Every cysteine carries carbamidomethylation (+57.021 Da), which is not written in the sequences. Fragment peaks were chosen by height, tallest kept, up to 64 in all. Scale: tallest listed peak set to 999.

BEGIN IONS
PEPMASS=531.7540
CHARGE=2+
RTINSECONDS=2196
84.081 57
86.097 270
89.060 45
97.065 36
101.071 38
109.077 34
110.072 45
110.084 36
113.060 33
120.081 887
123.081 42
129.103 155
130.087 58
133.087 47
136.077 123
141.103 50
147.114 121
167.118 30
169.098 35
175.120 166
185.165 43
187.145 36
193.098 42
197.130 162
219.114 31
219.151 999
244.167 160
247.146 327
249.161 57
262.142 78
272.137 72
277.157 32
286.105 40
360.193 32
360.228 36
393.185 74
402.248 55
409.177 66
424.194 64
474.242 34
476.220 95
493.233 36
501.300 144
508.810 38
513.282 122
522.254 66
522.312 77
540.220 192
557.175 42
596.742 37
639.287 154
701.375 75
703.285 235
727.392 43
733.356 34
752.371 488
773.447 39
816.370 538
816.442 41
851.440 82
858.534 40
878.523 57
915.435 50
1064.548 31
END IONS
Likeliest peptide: FVLYMM[+15.9949]DK
Probability correct: 0.55
Other candidates: FVLYM[+15.9949]MDK (prob. 0.45)
Localization is not certain.
Neutral mass: 1061.493 Da
Explained peaks, taking the likeliest candidate: 84.081 is imm. K-NH3 | 86.097 is imm. L/I | 120.081 is imm. F | 129.103 is y1-H2O | 130.087 is y1-NH3 | 136.077 is imm. Y | 147.114 is y1 | 219.151 is a2 | 247.146 is b2 | 249.161 is LY-CO internal | 262.142 is y2 | 277.157 is LY internal | 360.228 is b3 | 409.177 is y3 | 476.220 is y4-CH4SO | 540.220 is y4 | 557.175 is YMM[+15.9949]D internal | 639.287 is y5-CH4SO | 703.285 is y5 | 752.371 is y6-CH4SO | 816.370 is y6 | 851.440 is y7-CH4SO | 915.435 is y7

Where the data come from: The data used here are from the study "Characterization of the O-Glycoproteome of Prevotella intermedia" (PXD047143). Sample: Prevotella intermedia ATCC 25611 = DSM 20706. Cells lysed and fractionated; SDS-PAGE into 12 gel segments, in-gel trypsin digestion; Dionex UHPLC with Orbitrap Fusion Lumos, FAIMS, HCD/CID/ETD/EThcD. The sample: strain: ATCC 25611. The digest was prepared with trypsin. The instrument used was Orbitrap Fusion Lumos.